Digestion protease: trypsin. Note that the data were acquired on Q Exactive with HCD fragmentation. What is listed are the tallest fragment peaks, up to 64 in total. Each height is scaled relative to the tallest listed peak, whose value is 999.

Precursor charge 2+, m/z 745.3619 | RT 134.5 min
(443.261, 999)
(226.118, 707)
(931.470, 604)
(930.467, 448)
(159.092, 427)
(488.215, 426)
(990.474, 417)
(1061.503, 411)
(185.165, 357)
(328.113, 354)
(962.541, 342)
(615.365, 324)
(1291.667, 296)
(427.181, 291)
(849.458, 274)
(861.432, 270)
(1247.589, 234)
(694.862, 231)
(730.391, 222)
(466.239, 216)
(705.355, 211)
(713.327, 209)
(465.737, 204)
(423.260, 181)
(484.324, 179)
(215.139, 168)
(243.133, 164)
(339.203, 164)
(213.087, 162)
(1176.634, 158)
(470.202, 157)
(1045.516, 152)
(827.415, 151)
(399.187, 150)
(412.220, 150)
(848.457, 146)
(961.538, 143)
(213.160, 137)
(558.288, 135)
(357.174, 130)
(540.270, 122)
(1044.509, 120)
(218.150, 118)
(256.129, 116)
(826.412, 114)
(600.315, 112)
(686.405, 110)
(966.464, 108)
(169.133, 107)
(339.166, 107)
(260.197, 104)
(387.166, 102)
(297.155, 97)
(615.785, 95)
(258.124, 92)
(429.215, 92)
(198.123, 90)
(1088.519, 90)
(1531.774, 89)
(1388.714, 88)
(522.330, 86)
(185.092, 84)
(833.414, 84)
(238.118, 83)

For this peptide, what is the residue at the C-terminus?
It is arginine (R).

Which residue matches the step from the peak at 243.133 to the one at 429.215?
Subtraction gives 186.082, which matches the residue mass of tryptophan (W) (186.079).

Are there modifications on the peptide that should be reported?
Negative.

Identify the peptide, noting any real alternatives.
IEWAEMDMPVLR, 99%

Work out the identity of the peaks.
159.092 immonium W, 215.139 a2, 243.133 b2, 387.166 int. EWA, 429.215 b3, 484.324 y4, 615.365 y5, 615.785 y10-NH3++, 730.391 y6, 861.432 y7, 990.474 y8, 1061.503 y9, 1247.589 y10

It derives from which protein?
Adenosylhomocysteinase (ahcY, O67240), residues 18 to 29.

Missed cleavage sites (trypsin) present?
No site was missed.

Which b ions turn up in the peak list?
b2 and b3.

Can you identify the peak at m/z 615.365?
The signal at m/z 615.365 is annotated y5: the last 5 residues (MPVLR), charge 1+.